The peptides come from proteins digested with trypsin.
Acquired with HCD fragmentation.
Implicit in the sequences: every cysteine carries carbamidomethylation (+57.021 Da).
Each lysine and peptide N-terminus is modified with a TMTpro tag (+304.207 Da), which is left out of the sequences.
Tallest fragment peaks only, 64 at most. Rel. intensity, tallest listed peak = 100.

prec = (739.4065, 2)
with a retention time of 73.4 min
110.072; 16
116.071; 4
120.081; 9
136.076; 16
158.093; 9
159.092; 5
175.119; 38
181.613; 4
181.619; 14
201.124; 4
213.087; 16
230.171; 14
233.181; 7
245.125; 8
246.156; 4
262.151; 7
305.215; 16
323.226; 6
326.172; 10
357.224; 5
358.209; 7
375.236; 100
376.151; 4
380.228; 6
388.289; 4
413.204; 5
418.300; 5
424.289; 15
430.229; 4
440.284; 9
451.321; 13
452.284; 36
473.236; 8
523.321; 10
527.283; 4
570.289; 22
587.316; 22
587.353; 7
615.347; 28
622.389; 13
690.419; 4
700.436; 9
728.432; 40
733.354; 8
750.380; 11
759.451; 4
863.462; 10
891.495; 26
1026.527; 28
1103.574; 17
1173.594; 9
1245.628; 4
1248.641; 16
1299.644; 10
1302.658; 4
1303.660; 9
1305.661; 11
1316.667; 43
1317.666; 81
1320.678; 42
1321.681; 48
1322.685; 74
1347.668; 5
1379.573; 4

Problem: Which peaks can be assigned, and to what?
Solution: 175.119 -> y1 +R, 262.151 -> y2 +S, 375.236 -> y3 +L, 587.316 -> y5 +PD, 750.380 -> y6 +Y, 863.462 -> y7 +L, 1026.527 -> y8 +Y, 452.284 -> b1 +F, 615.347 -> b2 +Y, 728.432 -> b3 +L, 891.495 -> b4 +Y, 1103.574 -> b6 +PD, 158.093 -> y1-NH3, 245.125 -> y2-NH3, 357.224 -> y3-H2O, 358.209 -> y3-NH3, 473.236 -> y4-NH3, 570.289 -> y5-NH3, 733.354 -> y6-NH3, 424.289 -> a1, 587.353 -> a2, 700.436 -> a3, 201.124 -> internal-LS, 213.087 -> internal-PD, 326.172 -> internal-PDL, 376.151 -> internal-YPD, 413.204 -> internal-PDLS, 120.081 -> imm F, 136.076 -> imm Y, 305.215 -> cleaved tag

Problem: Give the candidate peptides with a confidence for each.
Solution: FYLYPDLSR [95%]

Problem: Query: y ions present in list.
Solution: y1, y2, y3, y5, y6, y7 and y8.

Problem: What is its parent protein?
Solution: Sodium- and chloride-dependent GABA transporter 3 (Slc6a11, P31650), residues 279 to 287 (not unique: other genes encoding it, 1).

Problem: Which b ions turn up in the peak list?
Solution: b1, b2, b3, b4 and b6.

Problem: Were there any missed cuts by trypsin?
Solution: Zero missed sites.